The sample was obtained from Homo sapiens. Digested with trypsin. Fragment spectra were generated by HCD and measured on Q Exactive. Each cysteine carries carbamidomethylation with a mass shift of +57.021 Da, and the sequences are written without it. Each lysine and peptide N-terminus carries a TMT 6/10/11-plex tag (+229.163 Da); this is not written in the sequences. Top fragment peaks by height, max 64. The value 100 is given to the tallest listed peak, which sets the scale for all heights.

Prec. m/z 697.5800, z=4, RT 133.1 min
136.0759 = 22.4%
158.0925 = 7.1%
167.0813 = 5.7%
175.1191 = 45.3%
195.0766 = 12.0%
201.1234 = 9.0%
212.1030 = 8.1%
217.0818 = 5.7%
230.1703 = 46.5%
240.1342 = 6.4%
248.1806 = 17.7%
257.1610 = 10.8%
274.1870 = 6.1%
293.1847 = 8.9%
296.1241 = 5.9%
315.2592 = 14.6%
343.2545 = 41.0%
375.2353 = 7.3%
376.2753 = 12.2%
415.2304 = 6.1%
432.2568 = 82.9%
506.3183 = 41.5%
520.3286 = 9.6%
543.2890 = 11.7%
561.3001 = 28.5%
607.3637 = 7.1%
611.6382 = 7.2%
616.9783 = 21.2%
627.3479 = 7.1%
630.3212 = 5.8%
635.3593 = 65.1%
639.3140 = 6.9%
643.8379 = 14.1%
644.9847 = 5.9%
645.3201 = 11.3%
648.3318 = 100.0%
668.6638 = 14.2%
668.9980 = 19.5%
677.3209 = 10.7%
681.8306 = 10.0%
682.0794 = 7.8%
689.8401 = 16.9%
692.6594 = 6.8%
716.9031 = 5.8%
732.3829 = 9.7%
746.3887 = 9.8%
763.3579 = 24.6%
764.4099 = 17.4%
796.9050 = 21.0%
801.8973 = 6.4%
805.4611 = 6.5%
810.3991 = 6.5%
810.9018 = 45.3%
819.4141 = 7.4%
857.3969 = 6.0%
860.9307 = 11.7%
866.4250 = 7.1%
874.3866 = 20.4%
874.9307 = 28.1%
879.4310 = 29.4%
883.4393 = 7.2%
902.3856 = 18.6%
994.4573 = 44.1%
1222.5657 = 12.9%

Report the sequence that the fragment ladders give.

Precursor m/z 697.5800 at 4+ works out to 2786.291 Da neutral mass.

With water plus a proton (19.018) as the starting point, the y ladder from the C-terminus reads:
y1 175.1191: +156.1013 = R
y2 274.1870: +99.0679 = V
y3 375.2353: +101.0483 = T
y4 432.2568: +57.0215 = G
y5 561.3001: +129.0433 = E
y6 648.3318: +87.0317 = S
y7 763.3579: +115.0261 = D
Last y ion to whole peptide (MH+): 2023.94 = unidentified residues

b series, reading in from the N-terminus, initial value a proton (1.007):
b1 343.2545: +342.2472 = L/I with the terminal +229.16
b2 506.3183: +163.0638 = Y
b3 635.3593: +129.0410 = E
b4 764.4099: +129.0506 = E
b5 879.4310: +115.0211 = D
b6 994.4573: +115.0263 = D
b8 1222.5657: +228.1084 = a gap that fits D + L/I, or E + V, or M + P (order open)

Across the two ladders, b 1222.5657 to the complement of y 763.3579: 802.38 = unidentified residues

So far the sequence reads LYEEDD[228.1084 Da][802.38 Da]DSEGTVR, with masses in place of the unread parts. L = Leu or Ile.

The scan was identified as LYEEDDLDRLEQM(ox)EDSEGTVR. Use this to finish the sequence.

- LD: calculated 228.111, observed 228.1084
- RLEQM(ox)E: calculated 802.364, observed 802.38
Total: 2786.276 Da calculated, 2786.291 Da from the precursor.

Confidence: 90%
Labelled peaks: 648.3318 y6; 432.2568 y4; 635.3593 b3; 230.1703 cleaved tag; 175.1191 y1; 810.9018 b11^2; 994.4573 b6; 506.3183 b2; 343.2545 b1; 879.4310 b5; 561.3001 y5; 874.9307 b12^2; 763.3579 y7; 136.0759 Imm-Y; 874.3866 y8-18; 764.4099 b4; 689.8401 b9^2; 315.2592 a1; 1222.5657 b8; 543.2890 y5-18; 257.1610 y2-17; 201.1234 internal TV; 375.2353 y3; 607.3637 a3; 866.4250 b12-17^2; 158.0925 y1-17; 801.8973 b11-18^2; 415.2304 y4-17; 274.1870 y2; 630.3212 y6-18; 217.0818 internal SE